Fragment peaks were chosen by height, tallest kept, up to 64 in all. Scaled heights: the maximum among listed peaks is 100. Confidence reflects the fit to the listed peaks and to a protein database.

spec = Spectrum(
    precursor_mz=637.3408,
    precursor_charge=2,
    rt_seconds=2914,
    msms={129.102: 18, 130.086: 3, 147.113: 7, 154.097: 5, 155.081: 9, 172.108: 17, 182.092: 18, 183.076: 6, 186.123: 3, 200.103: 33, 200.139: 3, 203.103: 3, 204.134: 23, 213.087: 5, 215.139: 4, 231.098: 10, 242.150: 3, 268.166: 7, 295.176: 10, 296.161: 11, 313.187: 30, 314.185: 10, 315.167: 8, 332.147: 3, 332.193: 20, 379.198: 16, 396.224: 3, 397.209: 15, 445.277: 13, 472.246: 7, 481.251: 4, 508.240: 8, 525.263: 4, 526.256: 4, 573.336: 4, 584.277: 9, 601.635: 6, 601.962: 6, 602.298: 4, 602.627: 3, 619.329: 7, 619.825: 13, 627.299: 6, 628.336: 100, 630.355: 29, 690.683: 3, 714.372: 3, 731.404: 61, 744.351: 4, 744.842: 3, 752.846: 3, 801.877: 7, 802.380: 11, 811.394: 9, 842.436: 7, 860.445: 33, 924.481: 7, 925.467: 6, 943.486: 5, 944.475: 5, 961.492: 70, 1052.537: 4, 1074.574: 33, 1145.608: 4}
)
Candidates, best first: {"QAITETGQIQGK": "confident, 99%"}
Modifications: none | Molecular formula: C53H92N16O20 | Monoisotopic mass: 1272.6674 Da | Intensity explained: 84% | Backbone bonds with an ion: 11 of 11 | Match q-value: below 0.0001 | Taxon: Enterocloster hominis | Measured neutral mass: 1272.667 Da
Explained peaks: 147.11 is y(1) +K | 204.13 is y(2) +G | 332.19 is y(3) +Q | 445.28 is y(4) +I | 573.34 is y(5) +Q | 630.36 is y(6) +G | 731.40 is y(7) +T | 860.45 is y(8) +E | 961.49 is y(9) +T | 481.25 is y(9)^2+ | 1074.57 is y(10) +I | 1145.61 is y(11) +A | 200.10 is b(2) +QA | 313.19 is b(3) +I | 129.10 is y(1)-H2O | 130.09 is y(1)-NH3 | 186.12 is y(2)-H2O | 314.19 is y(3)-H2O | 315.17 is y(3)-NH3 | 714.37 is y(7)-NH3 | 842.44 is y(8)-H2O | 943.49 is y(9)-H2O | 944.48 is y(9)-NH3 | 472.25 is y(9)-H2O^2+ | 182.09 is b(2)-H2O | 183.08 is b(2)-NH3 | 295.18 is b(3)-H2O | 296.16 is b(3)-NH3 | 396.22 is b(4)-H2O | 397.21 is b(4)-NH3 | 525.26 is b(5)-H2O | 526.26 is b(5)-NH3 | 627.30 is b(6)-NH3 | 811.39 is b(8)-H2O | 924.48 is b(9)-H2O | 925.47 is b(9)-NH3 | 1052.54 is b(10)-H2O | 172.11 is a(2) | 628.34 is parent-H2O^2+ | 203.10 is internal-TE-CO | 213.09 is internal-TE-H2O | 215.14 is internal-IT | 231.10 is internal-TE | 242.15 is internal-QI | 332.15 is internal-TET

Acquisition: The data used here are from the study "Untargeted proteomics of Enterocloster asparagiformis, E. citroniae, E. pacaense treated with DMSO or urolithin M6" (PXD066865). Recorded for this sample: material: cell lysate; treatment: vehicle (DMSO); time: 4 h. Peptides were produced with trypsin as the protease. Instrument | Orbitrap Fusion.